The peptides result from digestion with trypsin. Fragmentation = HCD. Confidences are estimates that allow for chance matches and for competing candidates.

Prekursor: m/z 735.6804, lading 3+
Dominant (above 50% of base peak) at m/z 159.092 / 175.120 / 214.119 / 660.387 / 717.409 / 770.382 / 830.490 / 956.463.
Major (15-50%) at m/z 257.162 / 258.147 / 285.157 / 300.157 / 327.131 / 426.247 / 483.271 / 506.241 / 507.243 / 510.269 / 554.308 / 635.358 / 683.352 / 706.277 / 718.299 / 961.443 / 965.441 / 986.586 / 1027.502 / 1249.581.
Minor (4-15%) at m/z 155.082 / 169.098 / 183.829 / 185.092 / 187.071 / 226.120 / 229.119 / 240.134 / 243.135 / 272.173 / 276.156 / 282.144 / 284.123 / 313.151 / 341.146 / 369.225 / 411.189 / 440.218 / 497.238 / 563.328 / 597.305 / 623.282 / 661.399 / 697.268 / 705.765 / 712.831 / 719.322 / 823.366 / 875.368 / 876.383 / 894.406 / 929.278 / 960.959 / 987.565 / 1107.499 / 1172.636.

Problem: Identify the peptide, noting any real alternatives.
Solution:
* AAAAPGASPSPGGDAAWSEAGPGPR [very strong, 99%]

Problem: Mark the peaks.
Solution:
770.382 → y8
956.463 → y9
175.120 → y1
159.092 → imm. W
214.119 → b3
554.308 → y6
483.271 → y5
683.352 → y7
426.247 → y4
285.157 → b4
1027.502 → y10
327.131 → internal PGGD
1249.581 → b16
510.269 → b7
257.162 → a4
712.831 → y15++
169.098 → internal AP
313.151 → internal PGAS
497.238 → internal PGASPS
240.134 → internal AAP
960.959 → y21++
597.305 → b8
272.173 → y2
282.144 → internal PSP
185.092 → internal SP
187.071 → internal DA
226.120 → internal APG
155.082 → internal PG
1107.499 → b14

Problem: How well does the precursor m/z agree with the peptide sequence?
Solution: Error -2.4 ppm vs. calculated m/z 735.6822.

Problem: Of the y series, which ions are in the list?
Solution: y1, y2, y4, y5, y6, y7, y8, y9, y10, y15 and y21.

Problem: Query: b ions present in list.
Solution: b3, b4, b7, b8, b14 and b16.

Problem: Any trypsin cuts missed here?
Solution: None present.